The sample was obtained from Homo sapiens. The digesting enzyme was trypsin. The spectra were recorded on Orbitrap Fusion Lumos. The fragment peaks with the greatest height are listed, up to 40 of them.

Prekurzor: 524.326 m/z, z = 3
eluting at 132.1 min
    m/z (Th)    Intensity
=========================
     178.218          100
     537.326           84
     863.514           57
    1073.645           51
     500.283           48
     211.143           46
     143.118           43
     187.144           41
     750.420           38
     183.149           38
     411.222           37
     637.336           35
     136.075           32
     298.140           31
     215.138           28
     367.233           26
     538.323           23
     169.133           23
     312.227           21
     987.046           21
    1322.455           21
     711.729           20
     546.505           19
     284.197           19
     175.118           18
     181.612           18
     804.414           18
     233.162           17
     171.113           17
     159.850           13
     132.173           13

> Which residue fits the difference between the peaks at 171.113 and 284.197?
A difference of 113.084 is observed; it matches leucine or isoleucine (L/I), residue mass 113.084.

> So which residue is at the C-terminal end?
Arginine (R).

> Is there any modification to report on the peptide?
None.

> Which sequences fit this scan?
GLLTIPIIIHPIDR
Conf.: 0.99

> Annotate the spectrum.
{"175.118": "y1", "500.283": "y4", "637.336": "y5", "750.420": "y6", "863.514": "y7", "1073.645": "y9", "537.326": "y9^2", "171.113": "b2", "284.197": "b3", "367.233": "b4-H2O", "143.118": "a2", "183.149": "int. IP-CO", "187.144": "int. LT-CO", "211.143": "int. IP", "215.138": "int. LT"}

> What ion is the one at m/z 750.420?
m/z 750.420 is due to y6, that is, the last 6 residues (IHPIDR), charge 1+.

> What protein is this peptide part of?
Mitochondrial fission process protein 1 (MTFP1, Q9UDX5), residues 130 to 143.